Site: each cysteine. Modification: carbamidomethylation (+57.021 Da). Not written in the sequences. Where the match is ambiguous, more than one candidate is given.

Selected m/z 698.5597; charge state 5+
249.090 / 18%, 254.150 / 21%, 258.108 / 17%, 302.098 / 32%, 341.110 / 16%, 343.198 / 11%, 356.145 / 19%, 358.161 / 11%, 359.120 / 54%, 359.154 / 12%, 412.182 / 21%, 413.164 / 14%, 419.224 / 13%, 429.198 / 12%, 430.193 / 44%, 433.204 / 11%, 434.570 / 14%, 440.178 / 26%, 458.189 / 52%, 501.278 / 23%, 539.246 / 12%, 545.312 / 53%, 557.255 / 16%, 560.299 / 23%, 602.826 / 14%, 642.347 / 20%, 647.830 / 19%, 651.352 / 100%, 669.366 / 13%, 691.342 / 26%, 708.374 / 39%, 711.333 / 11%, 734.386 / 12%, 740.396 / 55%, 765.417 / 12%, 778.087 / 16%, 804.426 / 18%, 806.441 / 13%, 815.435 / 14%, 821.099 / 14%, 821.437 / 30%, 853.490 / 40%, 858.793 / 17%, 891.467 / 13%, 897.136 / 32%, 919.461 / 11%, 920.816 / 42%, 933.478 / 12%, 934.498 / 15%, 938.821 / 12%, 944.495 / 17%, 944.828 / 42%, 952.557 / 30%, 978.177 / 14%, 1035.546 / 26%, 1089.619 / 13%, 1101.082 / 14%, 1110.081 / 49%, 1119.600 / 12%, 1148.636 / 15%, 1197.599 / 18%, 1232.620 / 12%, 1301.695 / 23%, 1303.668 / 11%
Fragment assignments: 651.352 -> y13++, 359.120 -> b4+, 545.312 -> y11++, 458.189 -> b5+, 1110.081 -> y21++, 430.193 -> a5+, 944.828 -> y27+++ isotope, 920.816 -> y26+++, 853.490 -> y9+, 708.374 -> y14++, 302.098 -> b3+, 897.136 -> y25+++, 952.557 -> y10+, 821.437 -> y23+++ isotope, 691.342 -> internal PHDVEI, 440.178 -> b5-H2O+, 1301.695 -> y13+, 642.347 -> y13-H2O++, 944.495 -> y27+++, 258.108 -> internal AAD, 858.793 -> y24+++, 557.255 -> b6+, 778.087 -> y22+++, 341.110 -> b4-H2O+, 978.177 -> y28+++, 434.570 -> y13+++, 1101.082 -> y21-H2O++, 602.826 -> y12++, 821.099 -> y23+++, 669.366 -> y7+, 1089.619 -> y11+, 419.224 -> y5+, 359.154 -> internal TAAD, 539.246 -> b6-H2O+, 429.198 -> internal ADIE, 343.198 -> internal VTAA, 711.333 -> b8-H2O+, 358.161 -> internal DIE
Possible identities: {"DGEGVVTAADIELPHDVEIINPN(+0.98)HVIAHLSAGGK": 0.98}
Modifications: deamidation on N23; Calculated mass: 3487.7583 Da; Precursor mass error: +1.1 ppm; Share of listed intensity explained: 69%; Cleavages seen: 19 of 33; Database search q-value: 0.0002; Organism: Cupriavidus necator; Measured neutral mass: 3487.762 Da; Order taken from the database: D1-E3, P14-I20, I26-A27, H28-L29, S30-K34

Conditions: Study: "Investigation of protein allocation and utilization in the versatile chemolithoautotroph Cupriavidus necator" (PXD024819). Sample from Cupriavidus necator H16. The sample was digested using trypsin. Acquisition: HCD on Q Exactive HF.